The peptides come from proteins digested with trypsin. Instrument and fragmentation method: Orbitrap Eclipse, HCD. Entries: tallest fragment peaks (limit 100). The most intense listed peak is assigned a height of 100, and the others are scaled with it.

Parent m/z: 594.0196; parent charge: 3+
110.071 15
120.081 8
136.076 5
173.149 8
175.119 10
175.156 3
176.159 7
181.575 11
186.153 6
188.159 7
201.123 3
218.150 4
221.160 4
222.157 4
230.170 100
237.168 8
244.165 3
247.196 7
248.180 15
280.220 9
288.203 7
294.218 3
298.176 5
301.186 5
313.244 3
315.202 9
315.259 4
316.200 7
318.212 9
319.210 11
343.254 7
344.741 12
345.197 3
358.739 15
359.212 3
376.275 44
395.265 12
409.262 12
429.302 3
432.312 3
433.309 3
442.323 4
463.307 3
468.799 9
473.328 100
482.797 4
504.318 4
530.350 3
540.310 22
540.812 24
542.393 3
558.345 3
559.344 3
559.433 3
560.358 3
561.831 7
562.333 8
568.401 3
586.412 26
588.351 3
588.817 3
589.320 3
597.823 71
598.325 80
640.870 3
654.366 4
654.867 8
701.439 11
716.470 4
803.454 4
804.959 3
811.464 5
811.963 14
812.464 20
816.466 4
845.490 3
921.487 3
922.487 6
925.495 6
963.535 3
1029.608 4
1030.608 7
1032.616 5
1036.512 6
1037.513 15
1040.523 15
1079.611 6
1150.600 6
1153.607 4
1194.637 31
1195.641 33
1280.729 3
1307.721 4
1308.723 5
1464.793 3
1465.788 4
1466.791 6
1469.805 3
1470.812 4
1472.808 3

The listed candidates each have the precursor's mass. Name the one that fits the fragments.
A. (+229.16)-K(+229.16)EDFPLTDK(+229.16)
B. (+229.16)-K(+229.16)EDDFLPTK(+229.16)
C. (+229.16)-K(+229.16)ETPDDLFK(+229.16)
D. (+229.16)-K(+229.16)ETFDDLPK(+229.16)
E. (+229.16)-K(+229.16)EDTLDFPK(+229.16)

(+229.16)-K(+229.16)ETFDDLPK(+229.16), choice D.

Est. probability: 0.99
Assigned peaks:
120.081 imm. F
230.170 whole tag
237.168 y2++
294.218 b1++
358.739 b2++
376.275 y1
409.262 b3++
473.328 y2
482.797 b4++
540.310 b5++
540.812 b5++ isotope
559.433 a1
568.401 y3-H2O
586.412 y3
588.817 b6-H2O++
589.320 b6-H2O++ isotope
597.823 b6++
598.325 b6++ isotope
654.366 b7++
701.439 y4
716.470 b2
816.466 y5
963.535 y6
1079.611 b5
1194.637 b6
1195.641 b6 isotope
1307.721 b7
1308.723 b7 isotope